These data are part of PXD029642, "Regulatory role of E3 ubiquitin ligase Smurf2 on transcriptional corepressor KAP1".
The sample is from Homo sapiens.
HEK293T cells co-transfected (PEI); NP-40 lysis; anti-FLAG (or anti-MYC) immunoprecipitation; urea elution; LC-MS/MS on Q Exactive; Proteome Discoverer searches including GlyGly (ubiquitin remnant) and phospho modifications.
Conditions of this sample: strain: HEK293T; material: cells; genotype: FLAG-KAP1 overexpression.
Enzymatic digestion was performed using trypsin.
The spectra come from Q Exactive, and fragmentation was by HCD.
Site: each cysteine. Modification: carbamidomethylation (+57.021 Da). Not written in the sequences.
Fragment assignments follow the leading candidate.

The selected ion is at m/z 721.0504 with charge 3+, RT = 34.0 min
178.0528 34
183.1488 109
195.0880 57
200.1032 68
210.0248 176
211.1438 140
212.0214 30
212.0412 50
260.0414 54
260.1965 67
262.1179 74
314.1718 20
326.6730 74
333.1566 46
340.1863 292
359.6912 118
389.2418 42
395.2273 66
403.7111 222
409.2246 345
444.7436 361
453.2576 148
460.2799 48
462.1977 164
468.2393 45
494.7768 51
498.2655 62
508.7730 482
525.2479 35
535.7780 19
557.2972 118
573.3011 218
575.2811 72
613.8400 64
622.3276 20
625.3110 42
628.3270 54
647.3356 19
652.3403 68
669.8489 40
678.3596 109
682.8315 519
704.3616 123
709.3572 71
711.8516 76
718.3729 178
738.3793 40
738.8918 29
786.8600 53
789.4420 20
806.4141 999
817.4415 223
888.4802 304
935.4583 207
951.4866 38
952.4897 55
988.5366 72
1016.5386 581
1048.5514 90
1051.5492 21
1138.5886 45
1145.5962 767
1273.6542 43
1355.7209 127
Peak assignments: 498.2655 is y4; 652.3403 is y6 +PG; 326.6730 is y6^2; 709.3572 is y7 +G; 806.4141 is y8 +P; 403.7111 is y8^2; 935.4583 is y9 +E; 1048.5514 is y10 +L; 1145.5962 is y11 +P; 573.3011 is y11^2; 1273.6542 is y12 +Q; 195.0880 is b2 +GH; 647.3356 is b7; 718.3729 is b8 +A; 359.6912 is b8^2; 817.4415 is b9 +V; 409.2246 is b9^2; 888.4802 is b10 +A; 444.7436 is b10^2; 1016.5386 is b11 +Q; 508.7730 is b11^2; 557.2972 is b12^2 +P; 613.8400 is b13^2 +L; 1355.7209 is b14 +E; 678.3596 is b14^2; 628.3270 is y12-H2O^2; 669.8489 is b14-NH3^2; 789.4420 is a9; 988.5366 is a11; 183.1488 is int. PL-CO; 200.1032 is int. AQ; 211.1438 is int. PL; 340.1863 is int. PLE
Best candidate: GHGRPAAAVAQPLEPGPGPPER
Confidence in the match: 0.99
Competing matches: none
Molecular formula: C94H149N31O28; Protein: BTB/POZ domain-containing protein KCTD2 (KCTD2, Q14681); Position in protein: 43-64; Protein's organism: Homo sapiens; Order not shown by the fragments: G1-H2, G3-A7, P17-G18, P19-R22